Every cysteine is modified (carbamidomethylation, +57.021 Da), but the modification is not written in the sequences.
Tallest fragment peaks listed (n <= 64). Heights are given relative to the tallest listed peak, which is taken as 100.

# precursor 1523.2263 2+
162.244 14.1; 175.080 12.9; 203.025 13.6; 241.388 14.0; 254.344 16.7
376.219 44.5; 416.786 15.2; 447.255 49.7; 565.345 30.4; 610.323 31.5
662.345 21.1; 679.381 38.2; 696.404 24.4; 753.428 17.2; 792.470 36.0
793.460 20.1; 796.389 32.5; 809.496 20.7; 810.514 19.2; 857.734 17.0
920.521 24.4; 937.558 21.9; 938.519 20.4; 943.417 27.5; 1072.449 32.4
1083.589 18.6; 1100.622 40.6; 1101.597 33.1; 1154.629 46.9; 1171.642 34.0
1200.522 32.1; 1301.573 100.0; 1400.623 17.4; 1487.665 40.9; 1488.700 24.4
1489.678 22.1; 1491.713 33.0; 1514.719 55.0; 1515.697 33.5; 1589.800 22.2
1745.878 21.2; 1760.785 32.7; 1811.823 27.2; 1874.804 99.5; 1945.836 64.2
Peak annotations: {"376.22": "y4", "447.26": "y5 +A", "610.32": "y6 +Y", "796.39": "y8 +DA", "943.42": "y9 +M[+15.9949]", "1072.45": "y10 +E", "1200.52": "y11 +Q", "1301.57": "y12 +T", "1400.62": "y13 +V", "1487.67": "y14 +S", "1760.79": "y17 +GN[+0.9840]T", "1874.80": "y18 +N", "1945.84": "y19 +A", "696.40": "b7", "809.50": "b8 +L", "937.56": "b9 +Q", "1100.62": "b10 +Y", "1171.64": "b11 +A", "565.35": "b6-NH3", "679.38": "b7-NH3", "792.47": "b8-NH3", "920.52": "b9-NH3", "1083.59": "b10-NH3", "1154.63": "b11-NH3", "1514.72": "parent-NH3²⁺"}
Assignment: GLALNLNLQYANGN[+0.9840]TSVTQEM[+15.9949]DAYASAAK (confidence 0.60) / GLALNLNLQYAN[+0.9840]GNTSVTQEM[+15.9949]DAYASAAK (confidence 0.35)
From protein: Periplasmic oligopeptide-binding protein (oppA, A0A0D8FXN5) | Protein positions: 460-488

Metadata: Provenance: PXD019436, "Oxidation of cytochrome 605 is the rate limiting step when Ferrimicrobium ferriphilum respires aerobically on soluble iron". Sampled organism(s): Ferrimicrobium acidiphilum DSM 19497. Sample details: strain: DSM 19497; material: cells. The sample was digested using trypsin. Instrument: Orbitrap Fusion, HCD.